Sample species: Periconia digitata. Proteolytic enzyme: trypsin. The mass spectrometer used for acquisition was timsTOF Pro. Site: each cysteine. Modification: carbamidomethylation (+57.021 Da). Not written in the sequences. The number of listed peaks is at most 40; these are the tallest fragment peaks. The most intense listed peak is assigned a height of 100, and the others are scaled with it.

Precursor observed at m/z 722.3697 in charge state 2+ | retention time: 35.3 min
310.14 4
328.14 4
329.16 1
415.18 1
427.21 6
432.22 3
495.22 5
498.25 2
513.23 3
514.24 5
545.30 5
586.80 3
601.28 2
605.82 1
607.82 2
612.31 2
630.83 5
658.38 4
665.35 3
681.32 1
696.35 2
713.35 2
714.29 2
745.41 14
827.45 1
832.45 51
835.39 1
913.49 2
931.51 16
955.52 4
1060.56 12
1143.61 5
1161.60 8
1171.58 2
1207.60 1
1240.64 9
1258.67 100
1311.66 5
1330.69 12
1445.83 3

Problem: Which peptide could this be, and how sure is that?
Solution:
- (carb)-AAPTEVSSILEQR	good

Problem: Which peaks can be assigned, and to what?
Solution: 1258.67 y11, 832.45 y7, 931.51 y8, 745.41 y6, 1060.56 y9, 1240.64 y11-H2O, 1161.60 y10, 427.21 internal PTEV, 514.24 internal PTEVS, 1311.66 y12-H2O, 1143.61 y10-H2O, 545.30 y4, 495.22 b5-H2O, 658.38 y5, 432.22 y3, 665.35 y12 2+, 513.23 b5, 913.49 y8-H2O, 713.35 parent-H2O 2+, 601.28 internal PTEVSS, 681.32 b7-H2O

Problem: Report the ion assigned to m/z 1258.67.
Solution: The ion y11 gives the peak at m/z 1258.67; it corresponds to the last 11 residues (PTEVSSILEQR), charge 1+.

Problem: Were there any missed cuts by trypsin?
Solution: No.